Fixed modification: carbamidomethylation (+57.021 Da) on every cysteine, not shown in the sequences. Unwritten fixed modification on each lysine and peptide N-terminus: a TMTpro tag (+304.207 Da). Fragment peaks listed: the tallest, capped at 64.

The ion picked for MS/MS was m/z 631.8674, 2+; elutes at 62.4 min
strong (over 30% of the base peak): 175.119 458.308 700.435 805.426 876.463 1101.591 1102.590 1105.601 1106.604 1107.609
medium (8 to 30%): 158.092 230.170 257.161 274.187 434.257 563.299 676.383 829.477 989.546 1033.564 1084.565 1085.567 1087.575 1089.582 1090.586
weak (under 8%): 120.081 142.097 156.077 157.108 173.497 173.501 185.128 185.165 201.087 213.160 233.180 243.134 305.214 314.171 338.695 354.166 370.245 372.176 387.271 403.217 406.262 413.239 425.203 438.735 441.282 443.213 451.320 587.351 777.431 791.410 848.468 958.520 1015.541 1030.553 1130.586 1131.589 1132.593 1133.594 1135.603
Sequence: EELEALVR, 0.90; alternatively EELEAIVR, 0.05
PTMs: only the fixed ones | Calculated mass: 1261.7203 Da | Mass error: -0.0 ppm
Peak identities for the first candidate:
mz,ion
157.108,y1-H2O+
158.092,y1-NH3+
175.119,y1+
185.128,int AL
185.165,int LV-CO
201.087,int EA
213.160,int LV
243.134,int EL
257.161,y2-NH3+
274.187,y2+
305.214,intact tag
314.171,int LEA
354.166,int ELE-H2O
370.245,y3-NH3+
372.176,int ELE
387.271,y3+
406.262,a1+
413.239,int EALV
434.257,b1+
441.282,y4-NH3+
443.213,int ELEA
458.308,y4+
563.299,b2+
587.351,y5+
676.383,b3+
700.435,y6+
777.431,a4+
805.426,b4+
829.477,y7+
848.468,a5+
876.463,b5+
989.546,b6+

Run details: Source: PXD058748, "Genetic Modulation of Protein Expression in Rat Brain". The sample under study is from Rattus norvegicus. Conditions of this sample: material: whole brain. Cleaved with trypsin. The fragmentation method was HCD, and the measurements were made on Orbitrap Fusion.